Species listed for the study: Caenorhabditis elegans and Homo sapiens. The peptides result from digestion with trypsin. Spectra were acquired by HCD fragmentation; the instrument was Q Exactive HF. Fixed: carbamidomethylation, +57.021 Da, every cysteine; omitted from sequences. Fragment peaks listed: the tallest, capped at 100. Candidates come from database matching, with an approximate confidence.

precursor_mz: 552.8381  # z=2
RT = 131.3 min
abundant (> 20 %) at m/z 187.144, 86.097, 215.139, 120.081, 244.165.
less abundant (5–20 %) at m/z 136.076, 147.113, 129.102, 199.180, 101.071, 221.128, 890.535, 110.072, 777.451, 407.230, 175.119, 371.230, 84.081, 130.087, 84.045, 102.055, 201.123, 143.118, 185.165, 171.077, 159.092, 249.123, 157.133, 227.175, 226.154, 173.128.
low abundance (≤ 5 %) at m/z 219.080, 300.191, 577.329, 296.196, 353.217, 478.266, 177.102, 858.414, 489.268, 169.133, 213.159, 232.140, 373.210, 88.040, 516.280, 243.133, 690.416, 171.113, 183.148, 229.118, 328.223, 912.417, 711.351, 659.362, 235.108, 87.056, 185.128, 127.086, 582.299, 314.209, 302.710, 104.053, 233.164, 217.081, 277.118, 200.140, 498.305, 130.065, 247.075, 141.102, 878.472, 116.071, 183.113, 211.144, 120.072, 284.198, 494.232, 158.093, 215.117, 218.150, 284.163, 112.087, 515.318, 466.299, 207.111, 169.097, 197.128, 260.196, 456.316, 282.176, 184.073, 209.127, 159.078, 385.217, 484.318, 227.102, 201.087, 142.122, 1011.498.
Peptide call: TLLSLVAYPK
Certainty: 0.99
Molecular formula: C53H89N11O14
Precursor error: +2.4 ppm
Backbone bonds with an ion: 8 of 9
Protein match: Cullin-5 (cul-5, Q23639)
Observed mass: 1103.662 Da
Order not fixed by the main ion series: T1-L2
Peak labels: 187.144 = a(2); 86.097 = Imm-L/I; 215.139 = b(2); 244.165 = y(2); 136.076 = Imm-Y; 147.113 = y(1); 129.102 = y(1)-H2O; 199.180 = int. LL-CO; 890.535 = y(8); 777.451 = y(7); 407.230 = y(3); 371.230 = int. SLVA; 84.081 = Imm-K-NH3; 130.087 = y(1)-NH3; 201.123 = int. LS; 143.118 = int. VA-CO; 185.165 = int. LV-CO; 227.175 = int. LL; 226.154 = y(2)-H2O; 173.128 = int. LS-CO; 300.191 = int. SLV; 577.329 = y(5); 296.196 = int. LLS-H2O; 478.266 = y(4); 213.159 = int. LV; 690.416 = y(6); 171.113 = int. VA; 328.223 = b(3); 235.108 = int. AY; 314.209 = int. LLS; 183.113 = int. LS-H2O; 284.198 = int. LVA; 207.111 = int. AY-CO; 197.128 = b(2)-H2O